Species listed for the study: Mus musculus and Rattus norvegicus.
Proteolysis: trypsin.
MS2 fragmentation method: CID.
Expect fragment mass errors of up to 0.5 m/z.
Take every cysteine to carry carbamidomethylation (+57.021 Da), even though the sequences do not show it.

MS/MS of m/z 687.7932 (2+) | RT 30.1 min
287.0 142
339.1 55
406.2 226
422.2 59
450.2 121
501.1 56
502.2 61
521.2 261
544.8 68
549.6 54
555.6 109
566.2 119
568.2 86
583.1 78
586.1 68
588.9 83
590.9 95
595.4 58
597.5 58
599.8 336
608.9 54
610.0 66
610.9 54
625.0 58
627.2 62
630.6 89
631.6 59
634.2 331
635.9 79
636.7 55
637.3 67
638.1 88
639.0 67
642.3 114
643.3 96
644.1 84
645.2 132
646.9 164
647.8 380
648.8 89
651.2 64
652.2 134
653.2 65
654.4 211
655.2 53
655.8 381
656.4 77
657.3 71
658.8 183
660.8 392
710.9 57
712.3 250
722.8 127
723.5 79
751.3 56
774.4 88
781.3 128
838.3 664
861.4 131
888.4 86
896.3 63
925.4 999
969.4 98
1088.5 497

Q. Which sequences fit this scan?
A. TGQYSGM(ox)LDCAR [0.99]

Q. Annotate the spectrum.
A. y8 925.4, y7 838.3, y9 1088.5, y10-18^2 599.8, y5 634.2, y4 521.2, y3 406.2, b3 287.0, y6 781.3, b4 450.2, a6 566.2, b9 969.4, y9^2 544.8, y11^2 637.3, a4 422.2, y10^2 608.9

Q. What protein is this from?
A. Mitochondrial adenyl nucleotide antiporter SLC25A25 (Slc25a25, A2ASZ8, Mus musculus), residues 313 to 324.

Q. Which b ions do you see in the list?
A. b3, b4 and b9.

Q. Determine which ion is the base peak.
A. m/z 925.4 = y8; the last 8 residues (SGMLDCAR), charge 1+.

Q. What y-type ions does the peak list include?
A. y3, y4, y5, y6, y7, y8, y9, y10 and y11.